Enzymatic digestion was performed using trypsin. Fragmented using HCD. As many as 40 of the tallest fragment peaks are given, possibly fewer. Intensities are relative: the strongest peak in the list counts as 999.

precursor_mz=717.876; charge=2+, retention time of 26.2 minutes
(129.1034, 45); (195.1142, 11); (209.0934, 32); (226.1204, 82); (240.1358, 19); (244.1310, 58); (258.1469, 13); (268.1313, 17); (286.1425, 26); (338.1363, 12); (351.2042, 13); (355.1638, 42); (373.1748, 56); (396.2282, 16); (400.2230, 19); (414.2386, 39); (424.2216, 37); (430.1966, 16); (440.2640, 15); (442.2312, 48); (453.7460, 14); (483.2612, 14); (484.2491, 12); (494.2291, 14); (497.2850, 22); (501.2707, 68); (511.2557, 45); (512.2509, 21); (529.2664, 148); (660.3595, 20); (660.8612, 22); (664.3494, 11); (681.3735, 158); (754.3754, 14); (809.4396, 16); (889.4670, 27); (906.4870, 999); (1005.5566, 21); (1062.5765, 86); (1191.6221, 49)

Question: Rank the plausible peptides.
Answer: DKEGVPQPSGPPAR
Reliability: 99%
Other contenders: n/a

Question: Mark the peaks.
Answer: {"PP internal": 195.11, "b2-H2O": 226.12, "KE-H2O internal": 240.14, "b2": 244.13, "KE internal": 258.15, "EGV-H2O internal": 268.13, "EGV internal": 286.14, "b3-H2O": 355.16, "b3": 373.17, "KEGV internal": 414.24, "b4": 430.20, "y4": 440.26, "y9++": 453.75, "y5": 497.29, "a5": 501.27, "b5-H2O": 511.26, "b5": 529.27, "y13++": 660.36, "y13++ isotope": 660.86, "y7-NH3": 664.35, "y7": 681.37, "b7": 754.38, "y8": 809.44, "y9-NH3": 889.47, "y9": 906.49, "y10": 1005.56, "y11": 1062.58, "y12": 1191.62}

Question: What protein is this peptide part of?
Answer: DNA excision repair protein ERCC-1 (ERCC1, P07992), residues 6 to 19.

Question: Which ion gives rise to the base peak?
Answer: That peak, m/z 906.4870, is y9: the last 9 residues (PQPSGPPAR), charge 1+.

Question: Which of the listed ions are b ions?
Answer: b2, b3, b4, b5 and b7.

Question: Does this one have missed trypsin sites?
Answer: 1 missed, following K2.